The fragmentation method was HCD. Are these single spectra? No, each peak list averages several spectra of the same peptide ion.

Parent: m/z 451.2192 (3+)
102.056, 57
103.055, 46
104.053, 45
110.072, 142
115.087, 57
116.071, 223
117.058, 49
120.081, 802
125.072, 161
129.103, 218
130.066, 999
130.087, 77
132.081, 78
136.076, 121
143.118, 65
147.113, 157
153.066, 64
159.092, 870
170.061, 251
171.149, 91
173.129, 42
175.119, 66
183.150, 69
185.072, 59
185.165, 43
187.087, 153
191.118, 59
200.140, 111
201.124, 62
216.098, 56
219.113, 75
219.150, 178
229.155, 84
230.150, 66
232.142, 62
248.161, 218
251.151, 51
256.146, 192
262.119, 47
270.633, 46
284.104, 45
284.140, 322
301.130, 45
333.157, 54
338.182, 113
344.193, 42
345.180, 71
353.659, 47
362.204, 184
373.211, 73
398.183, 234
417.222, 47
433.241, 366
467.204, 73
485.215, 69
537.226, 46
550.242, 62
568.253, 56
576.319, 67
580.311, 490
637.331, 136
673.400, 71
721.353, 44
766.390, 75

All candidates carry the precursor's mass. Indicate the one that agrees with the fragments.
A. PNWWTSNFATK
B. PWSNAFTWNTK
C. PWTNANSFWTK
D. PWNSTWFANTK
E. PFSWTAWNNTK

Best fit: D

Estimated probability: 99%
Matched peaks: y2-17(2+) (116.071), Imm-F (120.081), y1-18 (129.103), y1-17 (130.087), y1 (147.113), Imm-W (159.092), int. FA-28 (191.118), int. NT (216.098), int. FA (219.113), y2-18 (230.150), y2 (248.161), a2 (256.146), b2 (284.140), int. WN (301.130), int. FAN (333.157), y3-18 (344.193), y3-17 (345.180), y3 (362.204), b3 (398.183), y4 (433.241), b4-18 (467.204), b4 (485.215), b5-18 (568.253), y5 (580.311), y6 (766.390)